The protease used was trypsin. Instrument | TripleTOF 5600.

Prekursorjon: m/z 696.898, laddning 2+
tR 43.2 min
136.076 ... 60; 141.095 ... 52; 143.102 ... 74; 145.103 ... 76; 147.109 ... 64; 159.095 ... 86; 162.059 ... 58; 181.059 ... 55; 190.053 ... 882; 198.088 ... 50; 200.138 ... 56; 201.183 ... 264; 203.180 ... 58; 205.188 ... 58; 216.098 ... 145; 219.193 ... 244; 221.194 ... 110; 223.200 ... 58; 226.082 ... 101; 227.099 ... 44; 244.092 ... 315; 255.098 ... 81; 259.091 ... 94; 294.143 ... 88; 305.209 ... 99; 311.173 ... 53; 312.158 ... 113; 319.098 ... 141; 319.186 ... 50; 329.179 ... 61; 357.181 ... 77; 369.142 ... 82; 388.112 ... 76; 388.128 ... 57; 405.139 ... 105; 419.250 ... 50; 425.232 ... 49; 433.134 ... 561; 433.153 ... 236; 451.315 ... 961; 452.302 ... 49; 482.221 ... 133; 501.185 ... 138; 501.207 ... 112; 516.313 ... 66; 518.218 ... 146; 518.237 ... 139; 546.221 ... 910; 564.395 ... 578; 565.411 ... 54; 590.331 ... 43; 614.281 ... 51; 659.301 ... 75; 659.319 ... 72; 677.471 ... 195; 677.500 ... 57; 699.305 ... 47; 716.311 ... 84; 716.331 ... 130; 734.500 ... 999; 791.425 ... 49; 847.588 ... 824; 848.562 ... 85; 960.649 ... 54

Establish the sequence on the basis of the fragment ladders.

The precursor ion (m/z 696.898, charge 2+) has a neutral mass of 1391.781 Da.

Starting from water plus a proton (19.018), the y series reads from the C-terminus:
y1 451.315: +432.297 = K(+304.21)
y2 564.395: +113.080 = L/I
y3 677.471: +113.076 = L/I
y4 734.500: +57.029 = G
y5 847.588: +113.088 = L/I
Delta (MH+ - last y): 545.20 = an unassigned stretch

Beginning at a proton (1.007), read the b ions from the N-terminus:
b1 190.053: +189.046 = M(+15.99) with the terminal +42.01
b2 319.098: +129.045 = E
b3 433.134: +114.036 = N
b4 546.221: +113.087 = L/I
b5 659.301: +113.080 = L/I
b6 716.331: +57.030 = G
From the end of the b ladder to the whole peptide (MH+, less water): 658.45 = an unassigned stretch

[Acetyl]-M[Oxidation]ENILGLIK[iTRAQ8plex] matches; calculated mass 1391.800 Da. The masses do not tell L from I, so that choice is not read from the ladders.

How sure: 0.99
Identified fragments: 162.059: a1, 190.053: b1, 216.098: internal EN-CO, 226.082: internal EN-H2O, 244.092: internal EN, 255.098: b2-CH4SO, 305.209: whole tag, 319.098: b2, 369.142: b3-CH4SO, 405.139: a3, 433.134: b3, 451.315: y1, 482.221: b4-CH4SO, 546.221: b4, 564.395: y2, 659.301: b5, 677.471: y3, 699.305: b6-NH3, 716.331: b6, 734.500: y4, 847.588: y5